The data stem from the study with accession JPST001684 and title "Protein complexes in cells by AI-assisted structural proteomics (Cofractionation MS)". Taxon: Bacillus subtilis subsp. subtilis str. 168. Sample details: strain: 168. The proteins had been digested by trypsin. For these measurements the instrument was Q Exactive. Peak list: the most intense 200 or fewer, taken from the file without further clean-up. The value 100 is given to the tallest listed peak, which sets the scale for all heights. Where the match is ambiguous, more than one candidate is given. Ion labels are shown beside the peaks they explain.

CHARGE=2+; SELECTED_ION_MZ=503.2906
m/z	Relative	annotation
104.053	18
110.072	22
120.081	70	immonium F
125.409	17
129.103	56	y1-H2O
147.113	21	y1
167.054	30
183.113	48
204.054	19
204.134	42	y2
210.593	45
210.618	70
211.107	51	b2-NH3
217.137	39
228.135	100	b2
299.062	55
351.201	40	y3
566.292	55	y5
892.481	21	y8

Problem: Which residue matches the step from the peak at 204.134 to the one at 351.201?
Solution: Here the gap is 147.067, a match for phenylalanine (F) with its residue mass of 147.068.

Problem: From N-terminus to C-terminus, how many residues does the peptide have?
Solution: Its length is 9 residues.

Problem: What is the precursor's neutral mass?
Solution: 1004.567 Da, the result of (m/z minus 1.00728) times 2.

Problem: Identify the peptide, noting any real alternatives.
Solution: LNLVTNFGK 0.99